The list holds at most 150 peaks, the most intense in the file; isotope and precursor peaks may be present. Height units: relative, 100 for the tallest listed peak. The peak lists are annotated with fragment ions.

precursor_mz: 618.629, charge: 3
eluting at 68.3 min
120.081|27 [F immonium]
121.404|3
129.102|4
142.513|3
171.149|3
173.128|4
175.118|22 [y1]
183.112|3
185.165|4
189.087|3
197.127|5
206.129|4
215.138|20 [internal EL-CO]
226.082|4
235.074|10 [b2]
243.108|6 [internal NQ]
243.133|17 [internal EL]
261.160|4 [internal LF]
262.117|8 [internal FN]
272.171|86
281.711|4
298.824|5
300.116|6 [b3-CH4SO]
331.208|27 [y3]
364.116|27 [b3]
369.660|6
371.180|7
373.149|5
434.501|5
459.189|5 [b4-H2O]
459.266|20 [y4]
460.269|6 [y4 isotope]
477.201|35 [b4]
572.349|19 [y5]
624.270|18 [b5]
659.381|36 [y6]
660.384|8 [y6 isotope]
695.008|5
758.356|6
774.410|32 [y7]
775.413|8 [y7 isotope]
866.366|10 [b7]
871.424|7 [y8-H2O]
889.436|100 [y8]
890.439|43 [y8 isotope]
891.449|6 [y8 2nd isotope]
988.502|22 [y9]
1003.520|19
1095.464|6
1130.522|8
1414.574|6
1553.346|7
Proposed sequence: M[+15.9949]SELFNQVDDSIQGVR, 99%
Backbone bonds with an ion: 12 of 15
Protein match: Iron-sulfur cluster assembly accessory protein (THSYN_03845, A0A2K8U3L8)
Organism: Candidatus Thiodictyon
Residues whose order the peaks leave open: M1-S2, N6-Q7, G14-V15

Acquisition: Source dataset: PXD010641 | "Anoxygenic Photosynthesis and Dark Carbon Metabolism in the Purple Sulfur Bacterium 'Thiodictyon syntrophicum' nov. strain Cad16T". Material from Candidatus Thiodictyon syntrophicum str. Cad16 was analysed. Experimental condition: strain: Cad16T; genome: GCA_002813775.1; material: cells from in situ dialysis bag culture; medium: autotrophic Pfennig's medium II; setting: Lake Cadagno chemocline, in situ. Proteolysis was carried out with trypsin. How were the spectra acquired? On Q Exactive, using HCD.